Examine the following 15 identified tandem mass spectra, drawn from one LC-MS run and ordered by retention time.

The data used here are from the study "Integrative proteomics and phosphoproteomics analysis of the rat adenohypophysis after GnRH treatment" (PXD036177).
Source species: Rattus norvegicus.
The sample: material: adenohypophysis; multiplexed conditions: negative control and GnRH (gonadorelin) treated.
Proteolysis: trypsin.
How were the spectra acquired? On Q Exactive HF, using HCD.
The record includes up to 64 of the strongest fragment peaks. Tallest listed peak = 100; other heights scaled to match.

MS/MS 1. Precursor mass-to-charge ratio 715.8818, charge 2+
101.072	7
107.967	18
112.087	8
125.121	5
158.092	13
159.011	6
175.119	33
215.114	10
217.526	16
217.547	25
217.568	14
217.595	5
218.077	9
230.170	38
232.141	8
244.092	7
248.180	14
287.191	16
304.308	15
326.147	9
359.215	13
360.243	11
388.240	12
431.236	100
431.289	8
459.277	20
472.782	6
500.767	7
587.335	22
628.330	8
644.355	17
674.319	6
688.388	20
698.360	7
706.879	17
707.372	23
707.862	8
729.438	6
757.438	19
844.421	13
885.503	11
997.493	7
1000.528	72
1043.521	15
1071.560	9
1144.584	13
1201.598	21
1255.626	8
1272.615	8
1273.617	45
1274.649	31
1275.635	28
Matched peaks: y1 at 175.119 | y2 at 232.141 | y4 at 431.236 | y6 at 674.319 | y8 at 844.421 | y10 at 1043.521 | y11 at 1144.584 | b1 at 287.191 | b2 at 388.240 | b3 at 459.277 | b4 at 587.335 | b5 at 644.355 | b6 at 757.438 | b7 at 885.503 | b8 at 1000.528 | b9 at 1071.560 | y1-NH3 at 158.092 | y2-NH3 at 215.114 | a2 at 360.243 | parent-H2O^2 at 706.879 | parent-NH3^2 at 707.372 | int(QD) at 244.092 | imm(Q) at 101.072 | imm(R-NH3) at 112.087 | whole tag at 230.170
Peptide candidates:
* (+229.16)-GTAQGLQDAQGR | firm, 99%
Backbone bonds with an ion: 11 of 11

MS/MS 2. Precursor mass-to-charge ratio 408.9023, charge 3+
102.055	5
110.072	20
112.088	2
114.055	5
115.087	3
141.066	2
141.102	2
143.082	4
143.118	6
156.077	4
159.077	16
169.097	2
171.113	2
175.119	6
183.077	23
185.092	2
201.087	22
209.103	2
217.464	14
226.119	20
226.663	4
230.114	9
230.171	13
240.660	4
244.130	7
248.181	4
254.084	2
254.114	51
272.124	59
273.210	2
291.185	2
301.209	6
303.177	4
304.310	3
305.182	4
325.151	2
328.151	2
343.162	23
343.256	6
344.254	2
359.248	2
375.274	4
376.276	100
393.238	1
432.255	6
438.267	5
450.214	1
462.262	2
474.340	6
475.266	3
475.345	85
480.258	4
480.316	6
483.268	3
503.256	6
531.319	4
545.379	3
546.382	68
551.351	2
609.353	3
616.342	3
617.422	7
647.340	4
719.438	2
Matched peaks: y1 at 175.119 | y2 at 303.177 | y4 at 503.256 | y5 at 616.342 | b1 at 343.256 | b2 at 480.316 | b2^2 at 240.660 | b3 at 609.353 | b3^2 at 305.182 | imm(E) at 102.055 | imm(H) at 110.072 | imm(R-NH3) at 112.088 | whole tag at 230.171
Peptide candidates:
* (+229.16)-LHELAEQR | good, 90%
Backbone bonds with an ion: 6 of 7

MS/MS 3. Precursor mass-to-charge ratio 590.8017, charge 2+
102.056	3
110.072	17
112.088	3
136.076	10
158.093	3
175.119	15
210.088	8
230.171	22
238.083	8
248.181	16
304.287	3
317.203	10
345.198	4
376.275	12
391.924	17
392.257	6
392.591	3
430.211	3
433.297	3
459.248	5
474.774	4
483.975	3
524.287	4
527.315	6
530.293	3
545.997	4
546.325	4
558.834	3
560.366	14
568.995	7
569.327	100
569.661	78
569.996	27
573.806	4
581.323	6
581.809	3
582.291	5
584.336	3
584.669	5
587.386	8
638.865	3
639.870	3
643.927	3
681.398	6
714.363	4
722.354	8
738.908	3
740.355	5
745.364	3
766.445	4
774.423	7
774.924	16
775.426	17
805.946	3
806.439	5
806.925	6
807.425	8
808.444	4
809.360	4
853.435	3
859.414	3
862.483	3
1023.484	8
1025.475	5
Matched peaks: y1 at 175.119 | y3 at 459.248 | b4 at 722.354 | b5 at 859.414 | b5^2 at 430.211 | y1-NH3 at 158.093 | parent-NH3^2 at 582.291 | imm(E) at 102.056 | imm(H) at 110.072 | imm(R-NH3) at 112.088 | whole tag at 230.171
Peptide candidates:
* (+229.16)-EFSEHFR | good, 85%
Backbone bonds with an ion: 3 of 6

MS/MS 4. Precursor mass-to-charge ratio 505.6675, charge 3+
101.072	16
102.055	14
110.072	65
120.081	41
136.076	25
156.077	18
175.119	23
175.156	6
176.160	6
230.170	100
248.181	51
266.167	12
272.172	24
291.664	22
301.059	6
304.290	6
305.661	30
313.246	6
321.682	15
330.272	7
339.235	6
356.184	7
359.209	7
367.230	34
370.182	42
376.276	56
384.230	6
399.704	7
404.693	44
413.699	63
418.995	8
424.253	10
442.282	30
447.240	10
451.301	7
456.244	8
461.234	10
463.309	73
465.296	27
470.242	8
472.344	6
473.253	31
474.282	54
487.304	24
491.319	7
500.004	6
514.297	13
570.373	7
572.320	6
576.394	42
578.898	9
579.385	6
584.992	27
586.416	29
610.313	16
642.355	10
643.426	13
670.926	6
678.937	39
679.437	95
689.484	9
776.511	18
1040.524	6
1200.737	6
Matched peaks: y1 at 376.276 | y3 at 586.416 | y4^2 at 472.344 | y6^2 at 578.898 | b1 at 359.209 | b2 at 473.253 | b3 at 572.320 | b4^2 at 465.296 | b6^2 at 570.373 | imm(E) at 102.055 | whole tag at 230.170
Peptide candidates:
* (+229.16)-ENVK(+229.16)PIK(+229.16) | good, 90%
Backbone bonds with an ion: 5 of 6

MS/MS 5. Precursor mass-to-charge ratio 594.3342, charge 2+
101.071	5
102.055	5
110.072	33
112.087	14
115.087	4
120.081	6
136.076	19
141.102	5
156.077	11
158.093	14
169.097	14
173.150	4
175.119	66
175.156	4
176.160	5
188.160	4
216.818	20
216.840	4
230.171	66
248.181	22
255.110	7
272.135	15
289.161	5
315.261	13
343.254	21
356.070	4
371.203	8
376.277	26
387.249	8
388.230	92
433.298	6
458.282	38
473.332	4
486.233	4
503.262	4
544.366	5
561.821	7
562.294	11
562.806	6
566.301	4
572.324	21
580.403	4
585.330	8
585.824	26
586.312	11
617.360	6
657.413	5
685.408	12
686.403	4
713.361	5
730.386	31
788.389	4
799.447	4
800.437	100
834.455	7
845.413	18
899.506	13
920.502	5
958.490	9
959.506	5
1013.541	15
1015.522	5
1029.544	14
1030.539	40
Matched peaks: y1 at 175.119 | y2 at 289.161 | y3 at 388.230 | y4 at 503.262 | y6 at 730.386 | y7 at 845.413 | b1 at 343.254 | b2 at 458.282 | b3 at 572.324 | b4 at 685.408 | b5 at 800.437 | b6 at 899.506 | b7 at 1013.541 | y1-NH3 at 158.093 | y2-NH3 at 272.135 | y3-NH3 at 371.203 | y4-NH3 at 486.233 | y6-NH3 at 713.361 | a1 at 315.261 | a4 at 657.413 | parent-H2O^2 at 585.330 | parent-NH3^2 at 585.824 | imm(R-NH3) at 112.087 | whole tag at 230.171
Peptide candidates:
* (+229.16)-IDNLDVNR | firm, 99%
Backbone bonds with an ion: 7 of 7

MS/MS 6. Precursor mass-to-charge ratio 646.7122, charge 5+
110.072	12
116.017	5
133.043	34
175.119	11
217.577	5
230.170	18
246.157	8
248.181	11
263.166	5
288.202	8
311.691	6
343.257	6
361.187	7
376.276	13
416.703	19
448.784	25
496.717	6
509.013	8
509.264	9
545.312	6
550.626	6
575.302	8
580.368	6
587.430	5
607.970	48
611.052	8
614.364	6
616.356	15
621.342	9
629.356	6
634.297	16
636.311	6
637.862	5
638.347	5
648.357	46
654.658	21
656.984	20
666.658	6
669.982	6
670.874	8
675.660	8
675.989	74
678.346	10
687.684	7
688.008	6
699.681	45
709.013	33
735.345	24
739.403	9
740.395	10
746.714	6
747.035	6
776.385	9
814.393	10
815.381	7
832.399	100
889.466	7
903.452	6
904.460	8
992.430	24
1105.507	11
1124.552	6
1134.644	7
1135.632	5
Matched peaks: y1 at 175.119 | y2 at 288.202 | y5 at 634.297 | y6 at 735.345 | y7 at 832.399 | y7^2 at 416.703 | y8 at 992.430 | y8^2 at 496.717 | y9 at 1105.507 | b1 at 587.430 | b4^2 at 448.784 | b8^2 at 621.342 | b9^2 at 670.874 | b10^2 at 739.403 | b12^3 at 550.626 | b14^3 at 607.970 | b15^3 at 656.984 | b16^3 at 675.989 | b17^3 at 709.013 | b18^3 at 746.714 | y7-H2O at 814.393 | y7-NH3 at 815.381 | imm(H) at 110.072 | imm(C(cam)) at 133.043 | whole tag at 230.170
Peptide candidates:
* (+229.16)-K(+229.16)PPDAGGC(+57.02)VHGDGDM(+15.99)GVLC(+57.02)PTGC(+57.02)ELR | firm, 99%
Backbone bonds with an ion: 16 of 25

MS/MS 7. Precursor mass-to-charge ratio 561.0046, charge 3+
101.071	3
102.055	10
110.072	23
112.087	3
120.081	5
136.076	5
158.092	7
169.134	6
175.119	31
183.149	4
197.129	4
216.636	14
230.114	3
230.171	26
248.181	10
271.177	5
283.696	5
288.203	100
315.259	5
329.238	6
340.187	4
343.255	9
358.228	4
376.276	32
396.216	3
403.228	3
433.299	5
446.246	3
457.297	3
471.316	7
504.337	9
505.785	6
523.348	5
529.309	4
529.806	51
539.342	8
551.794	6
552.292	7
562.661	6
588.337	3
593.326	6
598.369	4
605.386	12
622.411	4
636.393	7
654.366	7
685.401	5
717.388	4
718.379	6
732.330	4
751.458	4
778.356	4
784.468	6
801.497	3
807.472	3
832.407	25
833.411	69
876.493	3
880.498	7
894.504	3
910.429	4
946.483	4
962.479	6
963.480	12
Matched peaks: y1 at 376.276 | y2 at 504.337 | y3 at 605.386 | y5 at 801.497 | b1 at 329.238 | b3 at 523.348 | b4 at 622.411 | b5 at 751.458 | b6 at 880.498 | y5-NH3 at 784.468 | imm(Q) at 101.071 | imm(E) at 102.055 | whole tag at 230.171
Peptide candidates:
* (+229.16)-VPPVEEPVTQK(+229.16) | good, 90%
Backbone bonds with an ion: 8 of 10

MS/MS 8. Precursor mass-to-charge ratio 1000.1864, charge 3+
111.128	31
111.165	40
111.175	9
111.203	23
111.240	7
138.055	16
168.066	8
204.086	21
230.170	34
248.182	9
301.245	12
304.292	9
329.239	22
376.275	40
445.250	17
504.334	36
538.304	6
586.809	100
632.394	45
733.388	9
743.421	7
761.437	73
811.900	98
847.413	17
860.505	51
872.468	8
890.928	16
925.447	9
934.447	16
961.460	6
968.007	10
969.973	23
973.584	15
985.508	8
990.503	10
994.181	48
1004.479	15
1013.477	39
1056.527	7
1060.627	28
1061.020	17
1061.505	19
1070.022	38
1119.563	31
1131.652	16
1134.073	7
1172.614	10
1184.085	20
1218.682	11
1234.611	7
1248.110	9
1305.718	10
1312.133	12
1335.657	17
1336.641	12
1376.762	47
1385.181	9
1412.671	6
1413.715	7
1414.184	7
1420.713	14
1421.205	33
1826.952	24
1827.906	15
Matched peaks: y1 at 376.275 | y2 at 504.334 | y3 at 632.394 | y4 at 761.437 | y5 at 860.505 | y6 at 973.584 | y7 at 1060.627 | y8 at 1131.652 | y9 at 1218.682 | y10 at 1305.718 | y11 at 1376.762 | y15 at 1826.952 | y23^2 at 1335.657 | b1 at 329.239 | b5 at 733.388 | b6^2 at 445.250 | b9 at 1172.614 | b9^2 at 586.809 | b13^2 at 811.900 | b14^2 at 847.413 | b15^2 at 890.928 | b16^2 at 934.447 | b17^2 at 969.973 | b18^2 at 1013.477 | b19^2 at 1070.022 | b20^2 at 1119.563 | b21^2 at 1184.085 | b22^2 at 1248.110 | b23^2 at 1312.133 | y4-H2O at 743.421 | b6-NH3 at 872.468 | b16-H2O^2 at 925.447 | b17-NH3^2 at 961.460 | b18-H2O^2 at 1004.479 | b19-H2O^2 at 1061.020 | b19-NH3^2 at 1061.505 | a1 at 301.245 | parent-H2O^3 at 994.181 | whole tag at 230.170
Peptide candidates:
* (+229.16)-VSSTERPADFSTDASSASLVEQQK(+229.16) | firm, 99%
Backbone bonds with an ion: 15 of 23

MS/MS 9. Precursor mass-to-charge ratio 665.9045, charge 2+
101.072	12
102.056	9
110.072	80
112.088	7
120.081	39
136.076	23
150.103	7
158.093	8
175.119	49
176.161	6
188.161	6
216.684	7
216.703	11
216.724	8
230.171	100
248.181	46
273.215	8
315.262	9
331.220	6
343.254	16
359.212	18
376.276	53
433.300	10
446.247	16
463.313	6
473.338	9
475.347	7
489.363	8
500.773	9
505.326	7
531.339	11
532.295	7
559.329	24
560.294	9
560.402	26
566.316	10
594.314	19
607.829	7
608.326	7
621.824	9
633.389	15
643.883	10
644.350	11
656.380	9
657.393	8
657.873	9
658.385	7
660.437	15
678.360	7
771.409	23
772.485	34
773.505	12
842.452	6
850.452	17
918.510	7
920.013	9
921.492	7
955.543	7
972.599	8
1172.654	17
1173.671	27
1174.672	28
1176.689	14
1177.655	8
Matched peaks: y1 at 376.276 | y2 at 489.363 | y3 at 560.402 | y5 at 772.485 | y7 at 972.599 | b1 at 359.212 | b2 at 446.247 | b3 at 559.329 | b4 at 656.380 | b5 at 771.409 | b6 at 842.452 | b7 at 955.543 | y4-NH3 at 658.385 | a1 at 331.220 | a3 at 531.339 | parent-NH3^2 at 657.393 | imm(E) at 102.056 | whole tag at 230.171
Peptide candidates:
* (+229.16)-ESLPDALK(+229.16) | firm, 99%
Backbone bonds with an ion: 7 of 7

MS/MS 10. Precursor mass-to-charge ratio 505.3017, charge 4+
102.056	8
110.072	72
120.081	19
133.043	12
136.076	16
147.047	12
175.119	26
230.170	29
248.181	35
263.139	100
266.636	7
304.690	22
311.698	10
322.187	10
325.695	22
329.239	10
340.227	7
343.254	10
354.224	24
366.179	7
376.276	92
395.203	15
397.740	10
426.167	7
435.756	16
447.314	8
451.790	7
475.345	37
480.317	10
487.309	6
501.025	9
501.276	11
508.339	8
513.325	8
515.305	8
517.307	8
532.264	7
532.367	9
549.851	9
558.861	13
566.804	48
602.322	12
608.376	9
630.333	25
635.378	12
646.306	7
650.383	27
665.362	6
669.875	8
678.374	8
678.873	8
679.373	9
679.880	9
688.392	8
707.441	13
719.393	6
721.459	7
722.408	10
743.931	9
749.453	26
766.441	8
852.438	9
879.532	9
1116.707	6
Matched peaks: y1 at 376.276 | y2 at 475.345 | y3 at 532.367 | b5 at 766.441 | b6 at 879.532 | b8^2 at 517.307 | int(PGPGG) at 366.179 | imm(E) at 102.056 | imm(H) at 110.072 | whole tag at 230.170
Peptide candidates:
* (+229.16)-SLAQHIPGPGGIEGVK(+229.16) | good, 90%
Backbone bonds with an ion: 6 of 15
Likely interfering peptide: (+229.16)-LHQVYFDAPSC(+57.02)VK(+229.16), charge 4, m/z 506.28; its peaks: b2 at 480.317 | b3 at 608.376 | y3 at 635.378 | b4 at 707.441 | y4 at 722.408

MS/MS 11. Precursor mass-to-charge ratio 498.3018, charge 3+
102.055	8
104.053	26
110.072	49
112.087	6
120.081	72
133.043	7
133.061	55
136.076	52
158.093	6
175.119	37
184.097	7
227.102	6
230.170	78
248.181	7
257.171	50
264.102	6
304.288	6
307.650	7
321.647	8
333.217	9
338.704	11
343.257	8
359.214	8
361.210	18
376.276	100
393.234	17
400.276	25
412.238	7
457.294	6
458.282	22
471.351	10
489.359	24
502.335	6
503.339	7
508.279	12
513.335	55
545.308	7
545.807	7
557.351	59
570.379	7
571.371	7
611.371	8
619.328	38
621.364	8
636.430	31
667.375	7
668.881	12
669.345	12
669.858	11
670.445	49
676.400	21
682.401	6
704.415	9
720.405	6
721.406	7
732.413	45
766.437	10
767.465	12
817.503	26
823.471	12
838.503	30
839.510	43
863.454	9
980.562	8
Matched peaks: y1 at 376.276 | y2 at 513.335 | y2^2 at 257.171 | y3 at 676.400 | y3^2 at 338.704 | y4 at 823.471 | y4^2 at 412.238 | b1 at 359.214 | b2 at 458.282 | b3 at 557.351 | b5 at 817.503 | b6 at 980.562 | imm(E) at 102.055 | imm(H) at 110.072 | imm(F) at 120.081 | imm(Y) at 136.076 | whole tag at 230.170
Peptide candidates:
* (+229.16)-EVVIFYHK(+229.16) | firm, 99%
Backbone bonds with an ion: 7 of 7

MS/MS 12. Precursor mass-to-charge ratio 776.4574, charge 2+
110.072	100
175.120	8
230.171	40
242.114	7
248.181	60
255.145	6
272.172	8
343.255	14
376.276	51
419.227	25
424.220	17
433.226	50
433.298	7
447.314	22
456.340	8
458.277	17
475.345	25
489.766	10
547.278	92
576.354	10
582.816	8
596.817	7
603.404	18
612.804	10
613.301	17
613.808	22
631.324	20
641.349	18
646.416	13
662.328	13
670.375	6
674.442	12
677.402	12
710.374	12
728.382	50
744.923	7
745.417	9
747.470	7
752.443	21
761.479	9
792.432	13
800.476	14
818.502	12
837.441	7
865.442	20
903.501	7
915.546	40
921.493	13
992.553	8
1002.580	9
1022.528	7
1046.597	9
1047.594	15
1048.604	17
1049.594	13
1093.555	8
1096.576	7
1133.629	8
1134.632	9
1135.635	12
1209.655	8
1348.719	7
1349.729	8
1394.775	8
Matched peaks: y1 at 175.120 | y2 at 272.172 | y8 at 752.443 | y11 at 1096.576 | y12 at 1209.655 | b1 at 343.255 | b2 at 456.340 | b5 at 800.476 | y2-NH3 at 255.145 | y12-NH3^2 at 596.817 | whole tag at 230.171
Peptide candidates:
* (+229.16)-LLTQDGGPAVVPR | good, 90%
Backbone bonds with an ion: 5 of 12

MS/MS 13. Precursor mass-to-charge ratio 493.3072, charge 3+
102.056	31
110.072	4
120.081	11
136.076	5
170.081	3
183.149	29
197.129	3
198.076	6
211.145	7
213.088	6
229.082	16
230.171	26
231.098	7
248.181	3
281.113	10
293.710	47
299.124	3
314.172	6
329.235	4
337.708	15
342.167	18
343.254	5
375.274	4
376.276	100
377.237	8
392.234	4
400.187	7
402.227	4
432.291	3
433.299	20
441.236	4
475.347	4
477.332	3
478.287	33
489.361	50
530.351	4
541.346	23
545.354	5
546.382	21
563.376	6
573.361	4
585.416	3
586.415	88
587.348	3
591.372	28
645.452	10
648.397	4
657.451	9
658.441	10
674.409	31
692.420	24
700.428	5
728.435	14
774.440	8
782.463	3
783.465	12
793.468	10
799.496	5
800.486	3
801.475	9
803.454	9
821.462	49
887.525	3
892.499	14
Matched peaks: y1 at 376.276 | y2 at 489.361 | y3 at 586.415 | y3^2 at 293.710 | y4 at 657.451 | b1 at 377.237 | b2 at 478.287 | b3 at 591.372 | b4 at 692.420 | b5 at 821.462 | b6 at 892.499 | b3-H2O at 573.361 | b4-H2O at 674.409 | b5-H2O at 803.454 | a3 at 563.376 | a5 at 793.468 | int(PI-CO) at 183.149 | int(PI) at 211.145 | int(TE-H2O) at 213.088 | int(TE) at 231.098 | imm(E) at 102.056 | imm(F) at 120.081 | whole tag at 230.171
Peptide candidates:
* (+229.16)-FTITEAPIK(+229.16) | firm, 99%
Backbone bonds with an ion: 8 of 8

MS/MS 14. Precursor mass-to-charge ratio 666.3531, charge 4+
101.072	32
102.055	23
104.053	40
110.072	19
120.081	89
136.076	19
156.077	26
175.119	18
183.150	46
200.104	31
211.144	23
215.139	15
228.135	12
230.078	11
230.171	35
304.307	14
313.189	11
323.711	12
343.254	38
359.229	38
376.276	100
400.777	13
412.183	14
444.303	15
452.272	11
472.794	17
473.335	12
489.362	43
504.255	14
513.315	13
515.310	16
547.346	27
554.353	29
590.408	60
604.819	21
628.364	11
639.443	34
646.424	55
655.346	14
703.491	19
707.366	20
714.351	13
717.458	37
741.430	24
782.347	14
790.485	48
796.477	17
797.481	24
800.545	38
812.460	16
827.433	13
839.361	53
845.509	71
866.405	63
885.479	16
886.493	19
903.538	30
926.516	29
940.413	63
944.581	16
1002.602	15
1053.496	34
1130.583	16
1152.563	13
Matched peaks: y1 at 376.276 | y2 at 489.362 | y3 at 590.408 | y4 at 703.491 | y5 at 800.545 | y5^2 at 400.777 | b4 at 714.351 | b5 at 827.433 | b9^2 at 604.819 | b10^2 at 655.346 | b13^2 at 866.405 | imm(E) at 102.055 | imm(M) at 104.053 | imm(H) at 110.072 | imm(F) at 120.081 | whole tag at 230.171
Peptide candidates:
* (+229.16)-ESMHLGPLNTFC(+57.02)DMPLTIK(+229.16) | firm, 99%
Backbone bonds with an ion: 10 of 18
Likely interfering peptide: (+229.16)-AVFVAQVLTGDYGQGSR, charge 3, m/z 666.36; its peaks: y1 at 175.119 | y5 at 504.255 | b3 at 547.346 | y7 at 782.347 | y8 at 839.361 | b6 at 845.509 | y9 at 940.413 | b7 at 944.581 | y10 at 1053.496 | y11 at 1152.563

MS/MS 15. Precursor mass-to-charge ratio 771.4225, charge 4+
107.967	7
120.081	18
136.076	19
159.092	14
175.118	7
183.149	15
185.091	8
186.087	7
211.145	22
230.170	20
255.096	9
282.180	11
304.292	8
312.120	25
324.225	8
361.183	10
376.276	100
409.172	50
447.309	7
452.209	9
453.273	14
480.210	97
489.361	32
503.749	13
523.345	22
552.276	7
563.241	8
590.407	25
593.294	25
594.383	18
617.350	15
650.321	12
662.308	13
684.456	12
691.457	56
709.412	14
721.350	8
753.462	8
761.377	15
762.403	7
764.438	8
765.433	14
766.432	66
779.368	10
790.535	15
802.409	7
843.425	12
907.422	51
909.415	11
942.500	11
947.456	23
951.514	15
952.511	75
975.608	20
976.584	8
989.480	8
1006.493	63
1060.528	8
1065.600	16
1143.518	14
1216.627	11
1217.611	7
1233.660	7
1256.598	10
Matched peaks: y1 at 376.276 | y2 at 489.361 | y3 at 590.407 | y4 at 691.457 | y5 at 790.535 | y7 at 975.608 | b3 at 650.321 | b4 at 721.350 | b6 at 907.422 | b7 at 1006.493 | b9 at 1216.627 | b6-CH4SO at 843.425 | int(PLIE) at 453.273 | imm(Y) at 136.076 | whole tag at 230.170
Peptide candidates:
* (+229.16)-M(+15.99)C(+57.02)LAADVPLIESGTAGYLGQVTTIK(+229.16) | good, 90%
Backbone bonds with an ion: 11 of 24